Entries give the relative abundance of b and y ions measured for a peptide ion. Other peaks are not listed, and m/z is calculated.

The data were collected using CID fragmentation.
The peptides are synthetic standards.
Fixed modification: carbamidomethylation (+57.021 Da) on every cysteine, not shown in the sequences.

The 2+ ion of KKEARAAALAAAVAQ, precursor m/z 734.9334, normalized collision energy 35
m/z:218.11, height:1, ann:y2
m/z:257.20, height:1, ann:b2
m/z:317.18, height:1, ann:y3
m/z:386.24, height:1, ann:b3
m/z:388.22, height:2, ann:y4
m/z:413.75, height:1, ann:b8^2+
m/z:457.28, height:1, ann:b4
m/z:459.26, height:2, ann:y5
m/z:470.29, height:1, ann:b9^2+
m/z:505.81, height:1, ann:b10^2+
m/z:530.29, height:2, ann:y6
m/z:541.33, height:5, ann:b11^2+
m/z:542.32, height:1, ann:y12^2+
m/z:576.85, height:30, ann:b12^2+
m/z:606.84, height:1, ann:y13^2+
m/z:613.38, height:2, ann:b5
m/z:626.38, height:88, ann:b13^2+
m/z:643.38, height:1, ann:y7
m/z:661.90, height:100, ann:b14^2+
m/z:670.89, height:7, ann:y14^2+
m/z:684.42, height:1, ann:b6
m/z:714.41, height:1, ann:y8
m/z:755.45, height:2, ann:b7
m/z:826.49, height:4, ann:b8
m/z:856.49, height:1, ann:y10
m/z:939.57, height:9, ann:b9
m/z:1010.61, height:8, ann:b10
m/z:1012.59, height:1, ann:y11
m/z:1081.65, height:6, ann:b11
m/z:1083.63, height:3, ann:y12
m/z:1152.68, height:6, ann:b12
m/z:1212.67, height:2, ann:y13
m/z:1251.75, height:6, ann:b13
m/z:1322.79, height:3, ann:b14
m/z:1340.76, height:1, ann:y14

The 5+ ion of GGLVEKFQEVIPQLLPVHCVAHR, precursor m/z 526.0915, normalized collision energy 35
m/z:156.59, height:1, ann:y2^2+
m/z:161.43, height:1, ann:y4^3+
m/z:175.12, height:1, ann:y1
m/z:192.11, height:1, ann:y3^2+
m/z:228.13, height:7, ann:b3
m/z:260.46, height:1, ann:y6^3+
m/z:293.49, height:1, ann:y7^3+
m/z:312.18, height:1, ann:y2
m/z:321.66, height:1, ann:y5^2+
m/z:325.84, height:7, ann:y8^3+
m/z:327.20, height:7, ann:b4
m/z:363.53, height:7, ann:y9^3+
m/z:366.21, height:1, ann:b7^2+
m/z:383.21, height:1, ann:y3
m/z:390.19, height:5, ann:y6^2+
m/z:401.23, height:1, ann:y10^3+
m/z:430.24, height:5, ann:b8^2+
m/z:456.25, height:1, ann:b5
m/z:476.26, height:72, ann:y12^3+
m/z:482.28, height:3, ann:y4
m/z:488.25, height:100, ann:y8^2+
m/z:494.76, height:4, ann:b9^2+
m/z:513.96, height:28, ann:y13^3+
m/z:544.29, height:5, ann:b10^2+
m/z:544.79, height:29, ann:y9^2+
m/z:546.98, height:1, ann:y14^3+
m/z:584.34, height:3, ann:b6
m/z:589.99, height:3, ann:y15^3+
m/z:600.83, height:72, ann:b11^2+
m/z:601.33, height:72, ann:y10^2+
m/z:632.68, height:3, ann:y16^3+
m/z:642.31, height:1, ann:y5
m/z:649.36, height:4, ann:b12^2+
m/z:662.38, height:2, ann:b18^3+
m/z:665.36, height:6, ann:y11^2+
m/z:681.70, height:2, ann:y17^3+
m/z:713.39, height:18, ann:b13^2+
m/z:713.89, height:41, ann:y12^2+
m/z:715.72, height:3, ann:b19^3+
m/z:724.40, height:1, ann:y18^3+
m/z:731.41, height:3, ann:b7
m/z:748.75, height:1, ann:b20^3+
m/z:767.42, height:1, ann:y19^3+
m/z:769.93, height:51, ann:b14^2+
m/z:770.43, height:51, ann:y13^2+
m/z:772.42, height:2, ann:b21^3+
m/z:779.37, height:1, ann:y6
m/z:800.44, height:1, ann:y20^3+
m/z:819.97, height:1, ann:y14^2+
m/z:826.47, height:2, ann:b15^2+
m/z:859.47, height:1, ann:b8
m/z:878.44, height:1, ann:y7
m/z:884.49, height:1, ann:y15^2+
m/z:924.54, height:1, ann:b17^2+
m/z:948.52, height:1, ann:y16^2+
m/z:975.49, height:1, ann:y8
m/z:988.51, height:1, ann:b9
m/z:1073.08, height:1, ann:b19^2+
m/z:1086.10, height:1, ann:y18^2+
m/z:1087.58, height:2, ann:b10
m/z:1088.58, height:1, ann:y9
m/z:1200.66, height:6, ann:b11
m/z:1201.66, height:3, ann:y10
m/z:1297.72, height:1, ann:b12

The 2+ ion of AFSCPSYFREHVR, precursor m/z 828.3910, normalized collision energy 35
m/z:274.19, height:7, ann:y2
m/z:306.14, height:6, ann:b3
m/z:411.25, height:75, ann:y3
m/z:422.23, height:2, ann:y6^2+
m/z:466.18, height:5, ann:b4
m/z:540.29, height:41, ann:y4
m/z:547.28, height:4, ann:y8^2+
m/z:558.75, height:1, ann:b9^2+
m/z:563.23, height:3, ann:b5
m/z:595.81, height:67, ann:y9^2+
m/z:623.27, height:4, ann:b10^2+
m/z:650.26, height:4, ann:b6
m/z:675.82, height:25, ann:y10^2+
m/z:691.80, height:41, ann:b11^2+
m/z:696.39, height:11, ann:y5
m/z:719.34, height:43, ann:y11^2+
m/z:741.34, height:33, ann:b12^2+
m/z:792.87, height:15, ann:y12^2+
m/z:813.32, height:42, ann:b7
m/z:843.46, height:7, ann:y6
m/z:960.39, height:5, ann:b8
m/z:1006.52, height:5, ann:y7
m/z:1093.55, height:4, ann:y8
m/z:1116.49, height:34, ann:b9
m/z:1190.61, height:15, ann:y9
m/z:1245.54, height:93, ann:b10
m/z:1350.64, height:2, ann:y10
m/z:1382.59, height:28, ann:b11
m/z:1437.67, height:4, ann:y11
m/z:1481.66, height:100, ann:b12

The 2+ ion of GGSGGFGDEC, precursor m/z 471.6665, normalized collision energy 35
m/z:179.05, height:17, ann:y1
m/z:202.08, height:2, ann:b3
m/z:259.10, height:2, ann:b4
m/z:308.09, height:7, ann:y2
m/z:316.13, height:30, ann:b5
m/z:423.12, height:15, ann:y3
m/z:463.19, height:100, ann:b6
m/z:480.14, height:32, ann:y4
m/z:520.22, height:6, ann:b7
m/z:627.21, height:33, ann:y5
m/z:635.24, height:7, ann:b8
m/z:684.23, height:7, ann:y6
m/z:741.25, height:4, ann:y7
m/z:764.28, height:25, ann:b9
m/z:828.28, height:1, ann:y8
m/z:885.30, height:1, ann:y9

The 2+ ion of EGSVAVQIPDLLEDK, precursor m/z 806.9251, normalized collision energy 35
m/z:262.14, height:2, ann:y2
m/z:274.10, height:1, ann:b3
m/z:373.17, height:4, ann:b4
m/z:391.18, height:3, ann:y3
m/z:415.22, height:1, ann:y7^2+
m/z:444.21, height:3, ann:b5
m/z:471.76, height:1, ann:y8^2+
m/z:504.27, height:5, ann:y4
m/z:535.79, height:1, ann:y9^2+
m/z:543.28, height:8, ann:b6
m/z:585.32, height:1, ann:y10^2+
m/z:617.35, height:5, ann:y5
m/z:620.84, height:1, ann:y11^2+
m/z:670.38, height:3, ann:y12^2+
m/z:671.34, height:9, ann:b7
m/z:713.89, height:2, ann:y13^2+
m/z:732.38, height:2, ann:y6
m/z:742.40, height:2, ann:y14^2+
m/z:784.42, height:31, ann:b8
m/z:829.43, height:100, ann:y7
m/z:881.47, height:1, ann:b9
m/z:942.51, height:45, ann:y8
m/z:996.50, height:2, ann:b10
m/z:1070.57, height:58, ann:y9
m/z:1109.58, height:4, ann:b11
m/z:1169.64, height:34, ann:y10
m/z:1222.67, height:4, ann:b12
m/z:1240.68, height:22, ann:y11
m/z:1339.75, height:2, ann:y12
m/z:1351.71, height:5, ann:b13
m/z:1466.74, height:2, ann:b14
m/z:1483.80, height:1, ann:y14

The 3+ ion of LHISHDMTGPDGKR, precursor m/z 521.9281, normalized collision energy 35
m/z:152.11, height:1, ann:y2^2+
m/z:175.12, height:7, ann:y1
m/z:180.62, height:1, ann:y3^2+
m/z:182.62, height:1, ann:b3^2+
m/z:226.14, height:2, ann:b4^2+
m/z:238.13, height:1, ann:y4^2+
m/z:251.15, height:48, ann:b2
m/z:286.66, height:8, ann:y5^2+
m/z:294.67, height:1, ann:b5^2+
m/z:303.21, height:2, ann:y2
m/z:315.17, height:11, ann:y6^2+
m/z:352.18, height:21, ann:b6^2+
m/z:360.24, height:15, ann:y3
m/z:364.23, height:18, ann:b3
m/z:365.70, height:10, ann:y7^2+
m/z:417.70, height:12, ann:b7^2+
m/z:431.22, height:22, ann:y8^2+
m/z:451.27, height:6, ann:b4
m/z:475.26, height:8, ann:y4
m/z:488.73, height:10, ann:y9^2+
m/z:496.73, height:15, ann:b9^2+
m/z:545.26, height:2, ann:b10^2+
m/z:557.26, height:16, ann:y10^2+
m/z:572.32, height:20, ann:y5
m/z:588.33, height:4, ann:b5
m/z:600.77, height:56, ann:y11^2+
m/z:602.77, height:6, ann:b11^2+
m/z:629.34, height:28, ann:y6
m/z:631.29, height:3, ann:b12^2+
m/z:657.32, height:100, ann:y12^2+
m/z:695.33, height:3, ann:b13^2+
m/z:703.35, height:15, ann:b6
m/z:725.85, height:7, ann:y13^2+
m/z:730.38, height:21, ann:y7
m/z:834.39, height:3, ann:b7
m/z:861.42, height:7, ann:y8
m/z:935.44, height:2, ann:b8
m/z:976.45, height:3, ann:y9
m/z:992.46, height:2, ann:b9
m/z:1113.51, height:1, ann:y10
m/z:1200.54, height:1, ann:y11
m/z:1204.54, height:1, ann:b11